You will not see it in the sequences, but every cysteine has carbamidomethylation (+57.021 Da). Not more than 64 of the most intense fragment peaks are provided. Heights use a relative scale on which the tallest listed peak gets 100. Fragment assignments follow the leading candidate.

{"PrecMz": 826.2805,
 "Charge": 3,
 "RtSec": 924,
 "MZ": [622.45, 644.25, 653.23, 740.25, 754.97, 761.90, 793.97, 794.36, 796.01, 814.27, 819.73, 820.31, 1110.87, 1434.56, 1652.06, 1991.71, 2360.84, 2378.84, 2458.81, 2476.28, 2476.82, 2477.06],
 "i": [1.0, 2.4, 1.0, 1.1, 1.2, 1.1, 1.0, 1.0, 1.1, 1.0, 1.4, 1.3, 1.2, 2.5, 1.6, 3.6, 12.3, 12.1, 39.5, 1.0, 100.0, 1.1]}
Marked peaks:
644.25  y10(2+)
1434.56  y11
740.25  y17(3+)
1991.71  y16-H3PO4
2476.82  precursor
Peptide: EEEES[Phospho]DEDFAHHS[Phospho]DNEQNR
Match confidence: low, 60%
Lower-ranked matches: none close
Observed mass: 2475.820 Da

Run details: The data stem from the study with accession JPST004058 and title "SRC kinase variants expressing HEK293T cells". The biological material was derived from Homo sapiens. Recorded for this sample: strain: HEK293T; material: cell lysate; extract: TiO2 phosphopeptide enrichment. Proteolytic enzyme: trypsin.